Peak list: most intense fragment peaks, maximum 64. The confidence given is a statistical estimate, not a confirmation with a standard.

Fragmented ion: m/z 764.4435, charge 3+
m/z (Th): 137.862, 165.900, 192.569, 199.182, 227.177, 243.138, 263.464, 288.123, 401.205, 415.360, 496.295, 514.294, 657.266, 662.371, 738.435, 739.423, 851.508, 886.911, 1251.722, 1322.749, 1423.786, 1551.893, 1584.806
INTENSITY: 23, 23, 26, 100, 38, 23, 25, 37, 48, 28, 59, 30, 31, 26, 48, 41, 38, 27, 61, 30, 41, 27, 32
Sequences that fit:
* LLSEALLQTATGEILEIAHLR, probability 90%
Mods: none; Molecular formula: C102H175N27O32; Monoisotopic mass: 2290.2896 Da; Precursor error: +8.3 ppm; Explained intensity: 61%; Cleavages seen: 8 of 20; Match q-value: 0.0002; Precursor neutral mass: 2290.309 Da
Annotation: 199.182 = a2, 227.177 = b2, 288.123 = internal SEA, 401.205 = internal LSEA, 496.295 = y4, 514.294 = b5, 738.435 = y6, 851.508 = y7, 1251.722 = y11, 1322.749 = y12, 1423.786 = y13

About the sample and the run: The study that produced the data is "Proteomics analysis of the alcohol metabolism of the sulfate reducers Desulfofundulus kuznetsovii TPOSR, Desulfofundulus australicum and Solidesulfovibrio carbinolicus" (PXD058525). Sample conditions: material: cells; genotype: wild type; treatment: electron donor: ethanol; dose: 20 mM; medium: sulfate basal medium with cobalt and vitamin B12; time: mid-exponential phase. enzyme=trypsin. The mass spectrometer used was Orbitrap Exploris 480, with HCD as the fragmentation method.